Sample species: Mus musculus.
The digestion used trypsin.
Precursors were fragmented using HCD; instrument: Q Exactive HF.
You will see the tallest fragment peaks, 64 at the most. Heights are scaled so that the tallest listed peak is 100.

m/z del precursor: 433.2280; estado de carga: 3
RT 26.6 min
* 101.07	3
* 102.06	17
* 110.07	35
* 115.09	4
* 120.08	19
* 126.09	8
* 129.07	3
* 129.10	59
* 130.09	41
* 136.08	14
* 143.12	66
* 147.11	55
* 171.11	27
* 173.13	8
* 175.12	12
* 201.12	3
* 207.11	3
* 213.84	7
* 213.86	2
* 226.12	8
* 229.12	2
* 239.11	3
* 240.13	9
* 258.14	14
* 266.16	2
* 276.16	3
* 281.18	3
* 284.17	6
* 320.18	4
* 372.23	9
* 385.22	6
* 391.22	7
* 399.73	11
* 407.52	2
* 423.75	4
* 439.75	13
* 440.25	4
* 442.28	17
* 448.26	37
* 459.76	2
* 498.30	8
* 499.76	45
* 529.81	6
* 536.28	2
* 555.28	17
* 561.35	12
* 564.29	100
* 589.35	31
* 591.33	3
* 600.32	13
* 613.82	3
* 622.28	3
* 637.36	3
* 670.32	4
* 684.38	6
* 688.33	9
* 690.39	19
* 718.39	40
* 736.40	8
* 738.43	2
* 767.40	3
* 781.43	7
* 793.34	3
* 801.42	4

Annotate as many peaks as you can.
y1 = 175.12; y4 = 448.26; y7 2+ = 399.73; y9 2+ = 499.76; y10 2+ = 564.29; y11 2+ = 613.82; b2 = 171.11; y6-NH3 = 684.38; y7-NH3 = 781.43; y7-NH3 2+ = 391.22; y8-NH3 2+ = 439.75; y10-H2O 2+ = 555.28; a2 = 143.12; immonium E = 102.06

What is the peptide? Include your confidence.
AVECPPPRTTAR - 0.99

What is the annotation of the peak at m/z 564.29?
Assignment for m/z 564.29: y10 2+, i.e. the last 10 residues (ECPPPRTTAR), charge 2+.